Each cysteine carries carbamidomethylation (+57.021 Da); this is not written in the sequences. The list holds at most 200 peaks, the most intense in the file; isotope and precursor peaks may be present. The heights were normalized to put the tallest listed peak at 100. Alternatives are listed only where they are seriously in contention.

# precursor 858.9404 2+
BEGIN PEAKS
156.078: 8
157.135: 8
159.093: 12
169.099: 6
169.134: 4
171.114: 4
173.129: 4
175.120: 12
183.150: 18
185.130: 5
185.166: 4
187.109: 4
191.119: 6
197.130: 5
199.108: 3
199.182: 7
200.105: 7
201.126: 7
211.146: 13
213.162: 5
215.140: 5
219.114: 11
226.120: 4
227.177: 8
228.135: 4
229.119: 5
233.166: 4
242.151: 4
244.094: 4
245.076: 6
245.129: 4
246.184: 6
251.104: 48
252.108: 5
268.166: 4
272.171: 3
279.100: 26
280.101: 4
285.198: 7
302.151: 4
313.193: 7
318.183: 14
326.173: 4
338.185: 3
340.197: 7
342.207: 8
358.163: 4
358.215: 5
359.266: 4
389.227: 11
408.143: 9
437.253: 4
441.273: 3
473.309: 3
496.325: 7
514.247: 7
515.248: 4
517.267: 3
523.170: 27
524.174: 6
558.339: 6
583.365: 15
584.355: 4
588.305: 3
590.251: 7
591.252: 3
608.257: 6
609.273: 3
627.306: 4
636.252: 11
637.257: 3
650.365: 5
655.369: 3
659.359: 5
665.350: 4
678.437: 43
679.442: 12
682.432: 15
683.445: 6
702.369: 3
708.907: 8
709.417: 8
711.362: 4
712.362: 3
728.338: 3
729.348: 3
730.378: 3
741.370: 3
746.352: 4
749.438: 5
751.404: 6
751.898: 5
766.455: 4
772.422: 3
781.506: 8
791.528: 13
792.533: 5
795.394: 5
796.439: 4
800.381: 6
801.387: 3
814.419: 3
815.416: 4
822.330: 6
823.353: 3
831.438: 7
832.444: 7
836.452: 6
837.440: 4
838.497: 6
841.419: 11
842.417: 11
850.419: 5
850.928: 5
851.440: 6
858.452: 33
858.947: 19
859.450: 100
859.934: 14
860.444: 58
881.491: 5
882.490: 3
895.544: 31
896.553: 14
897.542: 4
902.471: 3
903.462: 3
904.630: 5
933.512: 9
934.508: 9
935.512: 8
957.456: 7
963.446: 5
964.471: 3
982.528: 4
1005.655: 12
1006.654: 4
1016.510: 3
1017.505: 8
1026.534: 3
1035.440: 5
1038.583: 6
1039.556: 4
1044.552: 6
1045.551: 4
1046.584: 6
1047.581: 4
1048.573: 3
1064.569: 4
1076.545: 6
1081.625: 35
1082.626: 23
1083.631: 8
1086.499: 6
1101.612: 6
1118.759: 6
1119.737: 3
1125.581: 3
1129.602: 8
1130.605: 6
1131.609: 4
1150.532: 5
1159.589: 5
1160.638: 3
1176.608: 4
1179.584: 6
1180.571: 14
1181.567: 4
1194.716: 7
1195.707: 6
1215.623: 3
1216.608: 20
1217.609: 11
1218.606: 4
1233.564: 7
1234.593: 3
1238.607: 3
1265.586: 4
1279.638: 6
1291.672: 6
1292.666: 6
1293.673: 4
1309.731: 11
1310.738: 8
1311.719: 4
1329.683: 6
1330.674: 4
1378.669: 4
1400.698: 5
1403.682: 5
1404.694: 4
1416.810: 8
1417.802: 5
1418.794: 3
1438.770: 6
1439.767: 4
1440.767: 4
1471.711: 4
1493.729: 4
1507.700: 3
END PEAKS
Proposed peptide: DYEDLWNVVSHLVK
Probability: 0.99
Other possibilities: none found
Share of listed intensity explained: 26%; Cleavages seen: 11 of 13; Observed mass: 1715.866 Da
Peak annotations:
159.093: immonium W
246.184: y2
251.104: a2
252.108: a2 isotope
279.100: b2
280.101: b2 isotope
338.185: int(SHL)
358.163: int(EDL)
359.266: y3
408.143: b3
437.253: int(VSHL)
496.325: y4
523.170: b4
524.174: b4 isotope
583.365: y5
608.257: a5
636.252: b5
637.257: b5 isotope
655.369: y11^2+
682.432: y6
711.362: y12-NH3^2+
781.506: y7
822.330: b6
850.419: prec-NH3^2+
850.928: prec-NH3^2+ isotope
895.544: y8
896.553: y8 isotope
1035.440: b8
1081.625: y9
1082.626: y9 isotope
1083.631: y9 2nd isotope
1194.716: y10
1309.731: y11
1310.738: y11 isotope
1438.770: y12
1439.767: y12 isotope
1440.767: y12 2nd isotope
1471.711: b12

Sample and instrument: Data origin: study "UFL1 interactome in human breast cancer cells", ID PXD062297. The sample originates from Homo sapiens. Anti-Flag magnetic bead immunoprecipitation from NETN lysates, SDS-PAGE, Coomassie-stained lanes excised, in-gel trypsin digestion, peptides in 0.5% formic acid; nanoLC (EASY-nLC 1000) on Q Exactive Plus. Proteolysis was carried out with trypsin. Note that fragmentation was by HCD.